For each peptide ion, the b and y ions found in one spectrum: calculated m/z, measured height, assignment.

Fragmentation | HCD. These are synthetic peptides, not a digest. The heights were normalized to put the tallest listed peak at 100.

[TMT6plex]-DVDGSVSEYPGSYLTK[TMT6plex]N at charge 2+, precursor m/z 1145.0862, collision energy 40
345.20	100	b1
444.27	26	b2
490.32	26	y2
559.29	99	b3
591.37	34	y3
616.31	23	b4
703.35	53	b5
704.45	16	y4
802.41	23	b6
867.51	8	y5
889.45	21	b7
954.55	6	y6
1011.57	4	y7
1018.49	36	b8
1108.62	31	y8
1181.55	16	b9
1271.68	7	y9
1335.63	1	b11
1400.73	1	y10
1422.66	2	b12
1487.76	3	y11
1730.88	2	y14

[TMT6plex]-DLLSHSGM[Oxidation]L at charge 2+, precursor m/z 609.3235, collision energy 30
132.10	3	y1
279.14	11	y2
336.16	6	y3
345.20	23	b1
398.23	38	b5²⁺
423.19	8	y4
441.75	46	b6²⁺
458.28	8	b2
470.26	72	b7²⁺
543.78	100	b8²⁺
560.25	5	y5
571.37	27	b3
647.28	4	y6
658.40	51	b4
795.46	24	b5
882.49	7	b6
939.51	4	b7

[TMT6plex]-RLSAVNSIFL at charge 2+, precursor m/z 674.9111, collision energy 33
132.10	2	y1
279.17	37	y2
378.75	2	b5²⁺
386.27	1	b1
435.77	13	b6²⁺
479.29	100	y4
499.36	2	b2
535.83	83	b8²⁺
609.36	51	b9²⁺
657.42	1	b4
756.49	4	b5
870.54	5	b6
957.57	21	b7
1070.65	22	b8
1217.72	2	b9

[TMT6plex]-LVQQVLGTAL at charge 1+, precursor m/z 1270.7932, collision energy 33
343.25	38	b1
442.32	46	b2
474.29	1	y5
570.38	46	b3
698.44	100	b4
797.51	90	b5
910.59	50	b6
967.61	24	b7
1068.66	21	b8
1139.70	9	b9